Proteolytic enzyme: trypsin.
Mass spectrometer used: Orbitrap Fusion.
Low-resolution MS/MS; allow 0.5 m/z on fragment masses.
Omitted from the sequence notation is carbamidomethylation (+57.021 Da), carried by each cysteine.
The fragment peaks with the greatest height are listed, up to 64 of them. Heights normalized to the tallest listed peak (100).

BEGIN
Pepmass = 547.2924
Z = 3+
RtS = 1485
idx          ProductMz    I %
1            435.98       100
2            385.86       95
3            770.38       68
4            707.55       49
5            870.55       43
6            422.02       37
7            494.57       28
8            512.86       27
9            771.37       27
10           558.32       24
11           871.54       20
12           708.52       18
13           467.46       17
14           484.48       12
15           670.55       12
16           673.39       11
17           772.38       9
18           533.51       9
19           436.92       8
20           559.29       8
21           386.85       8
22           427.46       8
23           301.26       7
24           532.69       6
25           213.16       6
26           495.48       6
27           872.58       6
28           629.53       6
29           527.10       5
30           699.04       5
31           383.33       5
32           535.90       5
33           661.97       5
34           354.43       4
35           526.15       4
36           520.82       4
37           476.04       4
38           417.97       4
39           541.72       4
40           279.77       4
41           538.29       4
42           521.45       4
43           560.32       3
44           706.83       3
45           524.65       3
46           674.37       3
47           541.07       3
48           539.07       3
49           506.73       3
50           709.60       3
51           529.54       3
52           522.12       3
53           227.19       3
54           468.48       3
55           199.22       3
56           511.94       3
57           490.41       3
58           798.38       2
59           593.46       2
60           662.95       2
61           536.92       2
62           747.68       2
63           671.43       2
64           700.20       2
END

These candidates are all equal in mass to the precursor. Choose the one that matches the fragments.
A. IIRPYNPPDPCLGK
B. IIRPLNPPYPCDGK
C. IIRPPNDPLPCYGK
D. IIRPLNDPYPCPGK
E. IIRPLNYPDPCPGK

Candidate E.

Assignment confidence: 0.99
Fragment annotation:
199.22	a2
227.19	b2
301.26	y3
383.33	b3
385.86	y7++
435.98	b7++
467.46	y8++
484.48	b8++
558.32	y5
559.29	y5 13C
593.46	b5
629.53	y11++
670.55	b11++
673.39	y6
674.37	y6 13C
707.55	b6 or y12++
770.38	y7
771.37	y7 13C
870.55	b7
871.54	b7 13C